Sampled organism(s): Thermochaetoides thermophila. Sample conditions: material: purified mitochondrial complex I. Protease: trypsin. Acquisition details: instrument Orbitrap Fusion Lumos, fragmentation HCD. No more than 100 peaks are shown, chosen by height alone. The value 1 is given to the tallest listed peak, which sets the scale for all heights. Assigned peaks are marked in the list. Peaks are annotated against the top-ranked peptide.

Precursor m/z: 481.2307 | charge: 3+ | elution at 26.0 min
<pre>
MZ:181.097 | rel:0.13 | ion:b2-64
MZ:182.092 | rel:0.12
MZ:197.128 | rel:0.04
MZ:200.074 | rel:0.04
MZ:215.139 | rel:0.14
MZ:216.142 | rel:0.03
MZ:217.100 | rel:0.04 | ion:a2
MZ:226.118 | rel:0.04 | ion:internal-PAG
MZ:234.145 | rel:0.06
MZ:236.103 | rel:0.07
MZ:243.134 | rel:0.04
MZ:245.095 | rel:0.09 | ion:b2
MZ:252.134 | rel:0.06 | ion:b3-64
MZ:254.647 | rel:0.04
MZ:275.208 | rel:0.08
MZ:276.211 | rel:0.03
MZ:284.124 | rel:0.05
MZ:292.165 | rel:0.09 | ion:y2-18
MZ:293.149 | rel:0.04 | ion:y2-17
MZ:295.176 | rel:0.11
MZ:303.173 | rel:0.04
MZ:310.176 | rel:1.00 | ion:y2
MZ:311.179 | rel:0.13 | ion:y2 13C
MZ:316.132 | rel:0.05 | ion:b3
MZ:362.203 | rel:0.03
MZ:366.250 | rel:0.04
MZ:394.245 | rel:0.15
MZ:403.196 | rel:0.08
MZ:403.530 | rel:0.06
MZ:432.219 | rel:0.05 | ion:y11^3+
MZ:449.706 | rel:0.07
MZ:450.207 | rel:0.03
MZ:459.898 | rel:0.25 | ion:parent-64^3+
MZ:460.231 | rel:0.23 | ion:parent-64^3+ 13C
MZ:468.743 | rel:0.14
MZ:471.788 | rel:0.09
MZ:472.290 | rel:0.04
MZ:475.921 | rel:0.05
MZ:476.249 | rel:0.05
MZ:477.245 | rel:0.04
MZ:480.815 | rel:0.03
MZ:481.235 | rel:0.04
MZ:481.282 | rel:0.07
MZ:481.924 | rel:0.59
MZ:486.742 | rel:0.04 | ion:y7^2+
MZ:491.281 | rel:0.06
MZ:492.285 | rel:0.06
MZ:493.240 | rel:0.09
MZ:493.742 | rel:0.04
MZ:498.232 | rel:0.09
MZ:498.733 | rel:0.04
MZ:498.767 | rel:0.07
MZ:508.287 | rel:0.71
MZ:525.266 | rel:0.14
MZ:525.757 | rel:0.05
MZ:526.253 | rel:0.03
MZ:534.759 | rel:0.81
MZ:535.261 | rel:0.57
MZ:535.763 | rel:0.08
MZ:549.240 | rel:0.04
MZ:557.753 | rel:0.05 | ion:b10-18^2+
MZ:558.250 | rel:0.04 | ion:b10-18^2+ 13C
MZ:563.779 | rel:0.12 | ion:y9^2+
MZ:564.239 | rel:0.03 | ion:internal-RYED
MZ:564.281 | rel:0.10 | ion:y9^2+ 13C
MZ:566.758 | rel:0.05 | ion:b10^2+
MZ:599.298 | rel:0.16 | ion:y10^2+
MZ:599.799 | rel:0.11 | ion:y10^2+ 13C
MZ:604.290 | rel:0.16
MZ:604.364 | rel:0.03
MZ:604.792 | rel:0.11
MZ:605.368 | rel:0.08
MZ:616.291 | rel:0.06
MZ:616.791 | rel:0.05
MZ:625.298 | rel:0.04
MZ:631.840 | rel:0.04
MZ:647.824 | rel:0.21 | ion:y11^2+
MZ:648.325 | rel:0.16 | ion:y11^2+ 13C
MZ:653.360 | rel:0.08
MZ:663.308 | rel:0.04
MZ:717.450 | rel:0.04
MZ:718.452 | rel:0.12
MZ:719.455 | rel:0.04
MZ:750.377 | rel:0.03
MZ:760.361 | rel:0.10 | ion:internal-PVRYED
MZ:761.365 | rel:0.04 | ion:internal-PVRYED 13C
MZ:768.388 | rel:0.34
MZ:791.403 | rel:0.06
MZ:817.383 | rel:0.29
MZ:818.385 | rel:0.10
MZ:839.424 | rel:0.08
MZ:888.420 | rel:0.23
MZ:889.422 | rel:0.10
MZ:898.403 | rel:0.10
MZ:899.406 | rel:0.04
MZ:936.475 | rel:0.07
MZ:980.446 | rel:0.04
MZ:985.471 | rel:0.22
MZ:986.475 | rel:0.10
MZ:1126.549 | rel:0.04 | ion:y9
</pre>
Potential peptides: {"M(+15.99)PAGPVRYEDYK": "99%"}
Theoretical neutral mass: 1440.6708 Da
Mass error: -0.3 ppm
Matched intensity: 30%
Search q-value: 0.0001
Protein: NADH-ubiquinone oxidoreductase 49 kDa subunit-like protein (CTHT_0057080, G0SCG0)
Species: Chaetomium thermophilum
Order not fixed by the main ion series: G4-P5, V6-D10, Y11-K12